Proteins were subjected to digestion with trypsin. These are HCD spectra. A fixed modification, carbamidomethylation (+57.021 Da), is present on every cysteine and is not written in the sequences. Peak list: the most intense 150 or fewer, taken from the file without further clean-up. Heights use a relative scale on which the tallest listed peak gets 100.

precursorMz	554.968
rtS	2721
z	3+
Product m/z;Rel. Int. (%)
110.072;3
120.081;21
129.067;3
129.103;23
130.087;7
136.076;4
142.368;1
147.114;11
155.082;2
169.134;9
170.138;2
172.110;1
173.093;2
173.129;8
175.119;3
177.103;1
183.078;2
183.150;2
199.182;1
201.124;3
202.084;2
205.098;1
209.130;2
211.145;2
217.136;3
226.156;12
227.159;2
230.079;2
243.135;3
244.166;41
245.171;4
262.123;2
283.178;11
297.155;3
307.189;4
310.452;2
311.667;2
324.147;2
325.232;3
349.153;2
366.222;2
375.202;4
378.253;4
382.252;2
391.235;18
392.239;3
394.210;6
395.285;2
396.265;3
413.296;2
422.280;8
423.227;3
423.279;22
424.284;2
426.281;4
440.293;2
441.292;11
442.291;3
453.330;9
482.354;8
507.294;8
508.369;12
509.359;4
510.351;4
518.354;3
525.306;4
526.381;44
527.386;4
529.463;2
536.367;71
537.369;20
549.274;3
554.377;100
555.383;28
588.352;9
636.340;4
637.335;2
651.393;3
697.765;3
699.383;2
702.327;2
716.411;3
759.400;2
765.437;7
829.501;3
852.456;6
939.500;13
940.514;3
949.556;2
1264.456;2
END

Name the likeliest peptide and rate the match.
1. PGKLEAQSSNFLFPK [99%]

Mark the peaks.
120.081 (immonium F), 129.103 (y1-H2O), 130.087 (y1-NH3), 147.114 (y1), 155.082 (b2), 226.156 (y2-H2O), 227.159 (y2-H2O 13C), 244.166 (y2), 245.171 (y2 13C), 283.178 (b3), 349.153 (internal SNF), 375.202 (internal NFL), 378.253 (b4-H2O), 391.235 (y3), 392.239 (y3 13C), 396.265 (b4), 507.294 (b5-H2O), 525.306 (b5), 651.393 (y5), 765.437 (y6), 852.456 (y7), 939.500 (y8)

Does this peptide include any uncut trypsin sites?
No cut occurred after K3, so the count is 1.

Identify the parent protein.
Pro-interleukin-16 (IL16, Q14005), residues 115 to 129.